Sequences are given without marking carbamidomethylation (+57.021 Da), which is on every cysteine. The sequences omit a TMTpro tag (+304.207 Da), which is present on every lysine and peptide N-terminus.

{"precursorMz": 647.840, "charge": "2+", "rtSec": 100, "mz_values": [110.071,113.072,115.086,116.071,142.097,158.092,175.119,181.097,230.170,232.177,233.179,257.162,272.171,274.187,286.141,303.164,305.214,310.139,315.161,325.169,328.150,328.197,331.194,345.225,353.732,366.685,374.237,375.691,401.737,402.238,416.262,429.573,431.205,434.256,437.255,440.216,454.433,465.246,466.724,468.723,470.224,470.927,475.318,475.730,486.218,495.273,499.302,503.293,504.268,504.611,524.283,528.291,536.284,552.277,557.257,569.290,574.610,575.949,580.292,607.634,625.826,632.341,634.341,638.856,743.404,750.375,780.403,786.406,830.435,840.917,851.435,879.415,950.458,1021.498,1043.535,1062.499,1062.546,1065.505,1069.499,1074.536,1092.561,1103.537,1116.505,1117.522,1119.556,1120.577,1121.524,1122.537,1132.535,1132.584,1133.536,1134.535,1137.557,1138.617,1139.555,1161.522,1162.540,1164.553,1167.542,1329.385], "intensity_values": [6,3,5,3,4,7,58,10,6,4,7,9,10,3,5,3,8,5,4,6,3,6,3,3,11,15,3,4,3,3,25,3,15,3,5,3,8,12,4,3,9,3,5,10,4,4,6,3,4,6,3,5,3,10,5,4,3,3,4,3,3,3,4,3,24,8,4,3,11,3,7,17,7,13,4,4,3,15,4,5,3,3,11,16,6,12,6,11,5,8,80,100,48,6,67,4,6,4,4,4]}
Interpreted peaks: 175.119 y1, 274.187 y2, 345.225 y3, 416.262 y4, 743.404 y7, 830.435 y8, 465.246 b1, 552.277 b2, 750.375 b4, 879.415 b5, 950.458 b6, 1021.498 b7, 158.092 y1-NH3, 257.162 y2-NH3, 328.197 y3-NH3, 437.255 a1, 524.283 a2, 286.141 SPT internal, 310.139 PTE-H2O internal, 328.150 PTE internal, 470.224 PTEAA internal, 569.290 PTEAAV internal, 305.214 intact tag
Leading candidate: CSPTEAAVR (99%)
Chemical formula: C47[13C]7H92N14[15N]2O18S; Calculated mass: 1293.6672 Da; Explained intensity: 27%; Bonds covered: 7 of 8; From protein: Hyaluronan and proteoglycan link protein 1 (HAPLN1, P10915); Residues: 325-333; Species: Homo sapiens; Observed mass: 1293.665 Da; Order not fixed by the main ion series: P3-T4

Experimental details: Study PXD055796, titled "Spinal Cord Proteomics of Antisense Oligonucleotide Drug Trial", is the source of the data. Organism of origin: Homo sapiens. Sample conditions: run type: fraction series; material: spinal cord tissue; extract: high-pH reversed-phase peptide fraction; fraction: 49. The proteins were cleaved with trypsin. Precursors were fragmented using HCD; instrument: Orbitrap Astral.